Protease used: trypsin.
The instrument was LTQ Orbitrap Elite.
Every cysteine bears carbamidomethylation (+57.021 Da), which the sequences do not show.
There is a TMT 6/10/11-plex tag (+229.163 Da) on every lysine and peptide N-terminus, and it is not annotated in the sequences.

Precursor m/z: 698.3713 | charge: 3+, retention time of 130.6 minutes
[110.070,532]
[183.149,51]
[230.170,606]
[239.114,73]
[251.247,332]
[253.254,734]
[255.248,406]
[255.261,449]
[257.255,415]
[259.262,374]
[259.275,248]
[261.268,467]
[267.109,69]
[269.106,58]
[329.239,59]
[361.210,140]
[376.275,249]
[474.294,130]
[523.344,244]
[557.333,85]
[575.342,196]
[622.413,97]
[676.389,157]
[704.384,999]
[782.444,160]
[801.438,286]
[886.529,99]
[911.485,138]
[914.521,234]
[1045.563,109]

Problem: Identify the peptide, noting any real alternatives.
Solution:
  MLTEPIMHECVFK | near certain, 99%

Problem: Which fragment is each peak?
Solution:
110.070: imm(H)
230.170: tag ion
239.114: internal HE-CO
267.109: internal HE
269.106: internal MH
361.210: b1
376.275: y1
474.294: b2
523.344: y2
557.333: b3-H2O
575.342: b3
622.413: y3
676.389: a4
704.384: b4
782.444: y4
801.438: b5
886.529: a6
911.485: y5
914.521: b6
1045.563: b7

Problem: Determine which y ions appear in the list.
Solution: y1, y2, y3, y4 and y5.